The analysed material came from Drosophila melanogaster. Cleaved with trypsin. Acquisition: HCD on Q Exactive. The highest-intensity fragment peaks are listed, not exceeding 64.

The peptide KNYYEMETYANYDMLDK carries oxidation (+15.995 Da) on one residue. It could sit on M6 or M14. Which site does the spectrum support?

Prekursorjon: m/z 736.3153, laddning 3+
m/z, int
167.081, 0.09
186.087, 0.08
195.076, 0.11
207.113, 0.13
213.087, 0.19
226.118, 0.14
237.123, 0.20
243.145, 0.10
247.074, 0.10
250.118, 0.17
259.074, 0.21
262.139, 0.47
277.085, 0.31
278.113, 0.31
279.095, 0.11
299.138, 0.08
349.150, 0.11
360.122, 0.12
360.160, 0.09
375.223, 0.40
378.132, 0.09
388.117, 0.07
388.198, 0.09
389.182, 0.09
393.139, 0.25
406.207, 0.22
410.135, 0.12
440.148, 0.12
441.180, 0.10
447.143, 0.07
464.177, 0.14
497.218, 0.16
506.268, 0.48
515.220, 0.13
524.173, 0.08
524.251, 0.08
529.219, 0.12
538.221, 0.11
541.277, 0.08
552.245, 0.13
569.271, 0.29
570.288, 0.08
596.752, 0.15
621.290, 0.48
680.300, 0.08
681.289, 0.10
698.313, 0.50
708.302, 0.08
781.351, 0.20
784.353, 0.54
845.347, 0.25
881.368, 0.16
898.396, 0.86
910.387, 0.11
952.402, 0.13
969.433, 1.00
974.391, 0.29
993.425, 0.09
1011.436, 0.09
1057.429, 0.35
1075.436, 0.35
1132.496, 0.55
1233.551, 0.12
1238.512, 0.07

M6 fits y(7) at 898.396, y(8) at 969.433 and y(9) at 1132.496; the alternative, M14, fails to. Site: M6. Peptide: KNYYEM(ox)ETYANYDMLDK.

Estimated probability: 0.99
Interpreted peaks: 186.09 internal-AN, 226.12 b(2)-NH3, 243.15 b(2), 247.07 internal-DM, 250.12 internal-NY-CO, 259.07 internal-EM(ox)-H2O, 262.14 y(2), 277.09 internal-EM(ox), 278.11 internal-NY, 279.10 internal-YD, 349.15 internal-YAN, 360.12 internal-M(ox)ET-H2O, 360.16 internal-DML, 375.22 y(3), 378.13 internal-M(ox)ET, 388.20 b(3)-H2O, 389.18 b(3)-NH3, 393.14 internal-NYD, 406.21 b(3), 410.14 internal-YDM, 440.15 internal-YEM(ox), 441.18 internal-NYY, 464.18 internal-ANYD, 506.27 y(4), 529.22 b(8)-H2O^2, 538.22 b(8)^2, 541.28 a(4), 552.25 b(4)-NH3, 569.27 b(4), 621.29 y(5), 680.30 b(5)-H2O, 681.29 b(5)-NH3, 698.31 b(5), 781.35 b(6)-CH4SO, 784.35 y(6), 845.35 b(6), 881.37 y(7)-NH3, 898.40 y(7), 910.39 b(7)-CH4SO, 952.40 y(8)-NH3, 969.43 y(8), 974.39 b(7), 1011.44 b(8)-CH4SO, 1057.43 b(8)-H2O, 1075.44 b(8), 1132.50 y(9), 1233.55 y(10), 1238.51 b(9)